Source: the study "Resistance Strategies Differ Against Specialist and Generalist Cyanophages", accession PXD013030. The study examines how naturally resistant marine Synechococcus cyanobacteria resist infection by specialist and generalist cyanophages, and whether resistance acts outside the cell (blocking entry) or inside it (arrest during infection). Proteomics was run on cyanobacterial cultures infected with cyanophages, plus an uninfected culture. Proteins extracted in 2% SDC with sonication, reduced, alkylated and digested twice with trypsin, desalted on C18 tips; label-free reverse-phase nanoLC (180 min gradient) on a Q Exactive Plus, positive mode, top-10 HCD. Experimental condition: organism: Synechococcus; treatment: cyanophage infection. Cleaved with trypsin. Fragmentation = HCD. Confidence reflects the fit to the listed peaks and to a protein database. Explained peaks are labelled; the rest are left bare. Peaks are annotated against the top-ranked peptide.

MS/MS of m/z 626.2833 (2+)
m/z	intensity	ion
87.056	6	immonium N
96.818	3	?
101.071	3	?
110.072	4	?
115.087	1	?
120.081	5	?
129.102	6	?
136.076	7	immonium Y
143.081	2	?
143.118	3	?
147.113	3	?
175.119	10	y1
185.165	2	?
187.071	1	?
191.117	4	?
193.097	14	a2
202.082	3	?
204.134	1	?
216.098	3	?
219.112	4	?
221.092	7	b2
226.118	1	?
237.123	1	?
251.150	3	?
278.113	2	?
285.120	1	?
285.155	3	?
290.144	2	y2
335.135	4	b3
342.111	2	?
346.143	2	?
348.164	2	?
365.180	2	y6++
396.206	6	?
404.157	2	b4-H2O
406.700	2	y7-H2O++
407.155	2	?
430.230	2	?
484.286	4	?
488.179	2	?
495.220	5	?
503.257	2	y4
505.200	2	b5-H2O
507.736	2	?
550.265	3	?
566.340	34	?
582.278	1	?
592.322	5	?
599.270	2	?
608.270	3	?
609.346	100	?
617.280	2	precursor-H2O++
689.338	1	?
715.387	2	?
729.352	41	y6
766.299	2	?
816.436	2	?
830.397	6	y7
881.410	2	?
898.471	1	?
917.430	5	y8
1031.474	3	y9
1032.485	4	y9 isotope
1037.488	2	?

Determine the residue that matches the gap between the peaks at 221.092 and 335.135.
Gap 114.043: asparagine (N), residue mass 114.043.

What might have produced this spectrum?
  GYNSTPENVDR (99%)

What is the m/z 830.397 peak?
The peak at m/z 830.397 is the ion y7, which here means the last 7 residues (TPENVDR), charge 1+.

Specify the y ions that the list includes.
y1, y2, y4, y6, y7, y8 and y9.